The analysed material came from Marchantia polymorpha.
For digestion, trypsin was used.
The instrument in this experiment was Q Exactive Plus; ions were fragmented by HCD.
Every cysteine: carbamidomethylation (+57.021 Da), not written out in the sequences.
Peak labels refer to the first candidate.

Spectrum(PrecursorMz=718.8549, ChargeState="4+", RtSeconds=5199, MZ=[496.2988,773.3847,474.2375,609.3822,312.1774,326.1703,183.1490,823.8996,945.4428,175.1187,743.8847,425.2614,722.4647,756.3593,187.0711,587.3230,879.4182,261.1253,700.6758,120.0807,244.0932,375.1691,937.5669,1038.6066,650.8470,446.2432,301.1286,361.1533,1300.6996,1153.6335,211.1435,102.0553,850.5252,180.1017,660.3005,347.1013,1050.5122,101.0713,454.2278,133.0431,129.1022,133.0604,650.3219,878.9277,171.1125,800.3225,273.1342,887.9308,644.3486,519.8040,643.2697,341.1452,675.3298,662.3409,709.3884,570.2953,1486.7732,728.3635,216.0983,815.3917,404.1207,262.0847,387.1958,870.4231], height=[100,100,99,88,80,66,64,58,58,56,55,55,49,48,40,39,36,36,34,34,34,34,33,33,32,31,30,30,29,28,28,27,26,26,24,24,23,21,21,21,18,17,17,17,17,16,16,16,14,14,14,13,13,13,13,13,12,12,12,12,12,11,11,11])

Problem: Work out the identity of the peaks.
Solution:
y4 496.2988
b7 773.3847
b4 474.2375
y5 609.3822
y2 312.1774
PID internal 326.1703
PI-CO internal 183.1490
y14++ 823.8996
y16++ 945.4428
y1 175.1187
y13++ 743.8847
y3 425.2614
y6 722.4647
b7-NH3 756.3593
GE internal 187.0711
b5 587.3230
y15-NH3++ 879.4182
b2 261.1253
y18+++ 700.6758
immonium F 120.0807
DQ internal 244.0932
b3 375.1691
y9 1038.6066
y11++ 650.8470
a4 446.2432
M(ox)NV internal 361.1533
y11 1300.6996
y10 1153.6335
PI internal 211.1435
immonium E 102.0553
y7 850.5252
CGE internal 347.1013
y18++ 1050.5122
immonium Q 101.0713
PIDQ internal 454.2278
immonium C(cam) 133.0431
y15-H2O++ 878.9277
IG internal 171.1125
y15++ 887.9308
b6 644.3486
y9++ 519.8040
b7-CH4SO 709.3884
b5-NH3 570.2953
y13 1486.7732
SQ internal 216.0983
y14-NH3++ 815.3917
DQC internal 404.1207
M(ox)N internal 262.0847

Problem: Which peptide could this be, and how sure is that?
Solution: IM(ox)NVIGEPIDQCGEFDTSQLLAIHR 99%

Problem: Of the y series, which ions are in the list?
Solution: y1, y2, y3, y4, y5, y6, y7, y9, y10, y11, y13, y14, y15, y16 and y18.